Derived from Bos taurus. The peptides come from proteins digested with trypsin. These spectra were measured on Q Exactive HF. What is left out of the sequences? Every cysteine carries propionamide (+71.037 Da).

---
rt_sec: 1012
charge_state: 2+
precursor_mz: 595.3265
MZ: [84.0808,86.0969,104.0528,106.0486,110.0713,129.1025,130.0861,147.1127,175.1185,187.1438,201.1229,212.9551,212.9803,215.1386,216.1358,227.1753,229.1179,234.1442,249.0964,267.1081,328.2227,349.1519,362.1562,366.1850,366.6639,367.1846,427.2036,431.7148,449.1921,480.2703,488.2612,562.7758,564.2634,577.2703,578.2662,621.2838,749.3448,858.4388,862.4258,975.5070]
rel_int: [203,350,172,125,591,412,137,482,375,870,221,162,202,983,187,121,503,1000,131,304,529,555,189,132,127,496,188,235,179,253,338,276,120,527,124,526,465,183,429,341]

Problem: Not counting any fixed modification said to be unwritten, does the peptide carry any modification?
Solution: No, nothing to report.

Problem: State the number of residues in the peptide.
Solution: It contains 10 residues.

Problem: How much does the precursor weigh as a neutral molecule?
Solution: The m/z less the proton mass (1.00728), all multiplied by 2, is 1188.638 Da.

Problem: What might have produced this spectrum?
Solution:
  TLLLQGHHDR - 99%

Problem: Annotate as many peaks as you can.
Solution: 175.12 is y(1), 427.20 is y(3), 564.26 is y(4), 621.28 is y(5), 749.34 is y(6), 862.43 is y(7), 431.71 is y(7)²⁺, 975.51 is y(8), 488.26 is y(8)²⁺, 215.14 is b(2), 328.22 is b(3), 366.66 is y(6)-NH3²⁺, 187.14 is a(2), 227.18 is int. LL, 86.10 is Imm-L/I, 110.07 is Imm-H